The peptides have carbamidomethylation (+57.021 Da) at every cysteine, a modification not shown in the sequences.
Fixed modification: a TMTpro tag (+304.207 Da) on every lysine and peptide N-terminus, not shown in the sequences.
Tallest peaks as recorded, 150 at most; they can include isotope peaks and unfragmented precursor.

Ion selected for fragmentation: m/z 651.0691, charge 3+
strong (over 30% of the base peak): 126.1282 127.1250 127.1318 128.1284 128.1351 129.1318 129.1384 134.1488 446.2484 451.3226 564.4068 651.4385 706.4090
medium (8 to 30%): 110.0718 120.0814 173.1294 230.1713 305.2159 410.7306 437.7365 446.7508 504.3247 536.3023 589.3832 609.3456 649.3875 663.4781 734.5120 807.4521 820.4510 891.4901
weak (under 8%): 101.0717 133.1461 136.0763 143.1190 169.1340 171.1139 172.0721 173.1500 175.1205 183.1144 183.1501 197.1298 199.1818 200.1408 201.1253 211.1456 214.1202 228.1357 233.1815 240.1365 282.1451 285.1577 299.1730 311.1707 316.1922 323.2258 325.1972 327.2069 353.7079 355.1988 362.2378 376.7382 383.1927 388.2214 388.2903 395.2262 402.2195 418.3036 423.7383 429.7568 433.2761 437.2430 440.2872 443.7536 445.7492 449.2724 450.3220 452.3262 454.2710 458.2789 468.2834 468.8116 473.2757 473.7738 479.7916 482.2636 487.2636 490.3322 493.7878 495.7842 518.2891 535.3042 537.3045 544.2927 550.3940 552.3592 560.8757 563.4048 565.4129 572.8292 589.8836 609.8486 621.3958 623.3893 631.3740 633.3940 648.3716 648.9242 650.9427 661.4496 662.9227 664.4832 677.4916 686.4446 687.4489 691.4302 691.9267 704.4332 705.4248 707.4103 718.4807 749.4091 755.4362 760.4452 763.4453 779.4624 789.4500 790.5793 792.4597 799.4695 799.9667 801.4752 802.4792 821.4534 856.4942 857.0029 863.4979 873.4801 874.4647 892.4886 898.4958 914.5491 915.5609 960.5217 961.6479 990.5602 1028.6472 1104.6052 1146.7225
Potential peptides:
  GSSLGNAVNLAVLK (confidence 0.99)
Mods: only the fixed ones
Monoisotopic mass: 1950.1759 Da
Error: +4.9 ppm
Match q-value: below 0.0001
Source protein: Glutamate receptor 2 (Gria2, P23819)
Residues: 760-773
Species: Mus musculus
Precursor neutral mass: 1950.185 Da
Residues the ladder does not order: none
Peak labels: 134.1488 (reporter), 127.1318 (reporter), 128.1284 (reporter), 127.1250 (reporter), 129.1318 (reporter), 126.1282 (reporter), 128.1351 (reporter), 129.1384 (reporter), 451.3226 (y1), 564.4068 (y2), 706.4090 (b5), 891.4901 (b7), 173.1294 (int SL-CO), 536.3023 (b3), 649.3875 (b4), 820.4510 (b6), 663.4781 (y3), 305.2159 (cleaved tag), 734.5120 (y4), 990.5602 (b8), 228.1357 (int NL), 172.0721 (int GN), 518.2891 (b3-H2O), 133.1461 (reporter), 1104.6052 (b9), 214.1202 (int VN), 821.4534 (b6 iso1), 892.4886 (b7 iso1), 200.1408 (int NL-CO), 201.1253 (int SL), 299.1730 (int NLA), 565.4129 (y2 iso1), 631.3740 (b4-H2O), 452.3262 (y1 iso1), 183.1144 (int SL-H2O), 449.2724 (b2), 143.1190 (int LG-CO), 707.4103 (b5 iso1), 285.1577 (int LGN), 362.2378 (b1), 863.4979 (a7), 621.3958 (a4), 171.1139 (int LG), 537.3045 (b3 iso1), 792.4597 (a6), 961.6479 (y6), 873.4801 (b7-H2O), 874.4647 (b7-NH3), 664.4832 (y3 iso1), 327.2069 (int VNL)

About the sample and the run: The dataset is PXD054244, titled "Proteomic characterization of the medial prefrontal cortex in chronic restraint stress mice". Organism of origin: Mus musculus. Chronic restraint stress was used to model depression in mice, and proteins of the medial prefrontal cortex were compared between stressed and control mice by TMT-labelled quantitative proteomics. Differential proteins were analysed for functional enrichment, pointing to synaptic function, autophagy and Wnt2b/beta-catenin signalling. Experimental condition: material: medial prefrontal cortex. Proteins were proteolysed with trypsin. These spectra were measured on Orbitrap Fusion Lumos.